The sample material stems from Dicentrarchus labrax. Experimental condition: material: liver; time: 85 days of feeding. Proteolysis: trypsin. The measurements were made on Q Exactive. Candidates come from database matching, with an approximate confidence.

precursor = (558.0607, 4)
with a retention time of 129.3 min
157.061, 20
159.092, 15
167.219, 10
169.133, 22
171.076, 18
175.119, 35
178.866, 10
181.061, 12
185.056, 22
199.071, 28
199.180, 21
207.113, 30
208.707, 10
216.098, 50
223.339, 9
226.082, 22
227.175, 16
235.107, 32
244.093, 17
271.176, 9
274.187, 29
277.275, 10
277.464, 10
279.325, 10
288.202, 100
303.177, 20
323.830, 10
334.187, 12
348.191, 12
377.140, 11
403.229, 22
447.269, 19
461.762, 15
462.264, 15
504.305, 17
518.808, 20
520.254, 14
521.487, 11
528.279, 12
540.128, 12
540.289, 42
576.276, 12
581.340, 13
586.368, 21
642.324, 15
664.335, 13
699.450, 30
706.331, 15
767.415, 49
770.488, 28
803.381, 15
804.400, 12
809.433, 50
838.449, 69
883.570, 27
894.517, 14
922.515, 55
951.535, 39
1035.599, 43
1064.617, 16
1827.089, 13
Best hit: NEPVDRLPMLLIANLHDIR
Certainty: 0.99
Close rivals: n/a
Mods: none
Precursor error: +1.7 ppm
Share of listed intensity explained: 35%
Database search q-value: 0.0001
Protein: Low density lipoprotein receptor-related protein 1Ab (LOC127376798, A0A8C4EJQ8)
Location: 200-218
Explained peaks: 175.12 -> y1; 216.10 -> a2; 226.08 -> b2-H2O; 244.09 -> b2; 271.18 -> y2-NH3; 288.20 -> y2; 403.23 -> y3; 540.29 -> y4; 581.34 -> int PVDRL; 767.42 -> y6; 838.45 -> y7; 951.54 -> y8; 1064.62 -> y9